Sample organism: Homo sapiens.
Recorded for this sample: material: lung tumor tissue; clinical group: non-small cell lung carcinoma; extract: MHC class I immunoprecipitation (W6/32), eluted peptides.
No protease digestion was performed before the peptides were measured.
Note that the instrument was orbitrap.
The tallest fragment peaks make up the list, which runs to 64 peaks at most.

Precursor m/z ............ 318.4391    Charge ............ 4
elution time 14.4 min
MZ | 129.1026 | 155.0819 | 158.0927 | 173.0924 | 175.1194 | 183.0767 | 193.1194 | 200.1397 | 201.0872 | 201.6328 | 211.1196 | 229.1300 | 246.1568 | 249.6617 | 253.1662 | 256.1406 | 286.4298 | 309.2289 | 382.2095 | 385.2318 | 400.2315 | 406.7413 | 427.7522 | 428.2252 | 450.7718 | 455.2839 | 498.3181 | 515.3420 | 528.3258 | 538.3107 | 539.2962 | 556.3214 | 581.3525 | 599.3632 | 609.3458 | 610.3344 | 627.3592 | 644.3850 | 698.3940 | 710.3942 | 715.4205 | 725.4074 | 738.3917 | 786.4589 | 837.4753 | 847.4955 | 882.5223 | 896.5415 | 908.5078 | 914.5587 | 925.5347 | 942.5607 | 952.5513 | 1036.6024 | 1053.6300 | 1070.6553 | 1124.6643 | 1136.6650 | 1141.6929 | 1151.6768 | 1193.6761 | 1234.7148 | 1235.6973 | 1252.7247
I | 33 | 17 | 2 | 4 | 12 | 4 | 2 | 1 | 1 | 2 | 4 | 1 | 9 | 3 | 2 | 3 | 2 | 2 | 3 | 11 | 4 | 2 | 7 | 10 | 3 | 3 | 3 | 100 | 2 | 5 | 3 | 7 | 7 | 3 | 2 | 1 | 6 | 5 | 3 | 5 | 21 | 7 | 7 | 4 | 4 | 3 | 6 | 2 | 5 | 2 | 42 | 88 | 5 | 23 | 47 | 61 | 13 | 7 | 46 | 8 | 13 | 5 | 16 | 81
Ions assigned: 515.3420 (y4); 942.5607 (y8); 1070.6553 (y9); 1053.6300 (y9-NH3); 1141.6929 (y10); 925.5347 (y8-NH3); 715.4205 (y6); 1124.6643 (y10-NH3); 175.1194 (y1); 385.2318 (y3-NH3); 428.2252 (internal ARAE); 246.1568 (y2); 427.7522 (y7-NH3²⁺); 556.3214 (b5); 738.3917 (b7-H2O); 627.3592 (b6); 644.3850 (y5); 538.3107 (b5-H2O); 173.0924 (a2); 183.0767 (b2-H2O); 382.2095 (b4-H2O); 539.2962 (b5-NH3); 498.3181 (y4-NH3); 249.6617 (y4-NH3²⁺); 599.3632 (a6); 698.3940 (y6-NH3); 528.3258 (a5); 609.3458 (b6-H2O); 158.0927 (y1-NH3); 201.6328 (y3²⁺); 193.1194 (y3-NH3²⁺); 201.0872 (b2); 200.1397 (internal AK); 610.3344 (b6-NH3); 229.1300 (y2-NH3)
Matches:
- EAKARAEIRAR | confident, 99%
Modifications: none
Monoisotopic mass: 1269.7266 Da
Mass error: +0.6 ppm
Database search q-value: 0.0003
Organism: Homo sapiens
Precursor neutral mass: 1269.727 Da
Order not fixed by the main ion series: A4-R5